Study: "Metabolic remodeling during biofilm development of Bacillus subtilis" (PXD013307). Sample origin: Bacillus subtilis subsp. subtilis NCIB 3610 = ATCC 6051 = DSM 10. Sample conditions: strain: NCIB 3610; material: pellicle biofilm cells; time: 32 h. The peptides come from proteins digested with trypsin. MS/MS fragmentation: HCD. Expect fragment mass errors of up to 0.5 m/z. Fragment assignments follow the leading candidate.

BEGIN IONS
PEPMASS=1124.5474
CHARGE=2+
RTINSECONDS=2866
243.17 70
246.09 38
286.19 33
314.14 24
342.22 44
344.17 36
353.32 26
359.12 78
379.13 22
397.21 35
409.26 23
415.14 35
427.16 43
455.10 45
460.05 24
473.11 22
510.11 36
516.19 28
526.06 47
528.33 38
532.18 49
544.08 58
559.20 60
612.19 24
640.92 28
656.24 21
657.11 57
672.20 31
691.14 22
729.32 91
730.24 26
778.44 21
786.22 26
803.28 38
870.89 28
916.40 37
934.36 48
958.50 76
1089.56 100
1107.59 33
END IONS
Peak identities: y2 +AR 246.09, y3 +L 359.12, y5 +AE 559.20, y6 +L 672.20, y7 +G 729.32, y9 +ND 958.50, y10 +M 1089.56, b2 +IE 243.17, b3 +T 344.17, b7 803.28, b8 +I 916.40, y14-H2O^2 778.44, b4-H2O 427.16, b7-NH3 786.22, y7 13C 730.24
Call: IETTTEQINEMNDGLAELAR
Confidence in the match: 99%
Mods: none
Chemical formula: C92H154N26O37S
Intensity explained: 48%
Bonds covered: 11 of 19
Observed mass: 2247.080 Da
Order not shown by the fragments: I1-E2, T4-Q7, N9-E10, N12-D13, A16-E17, A19-R20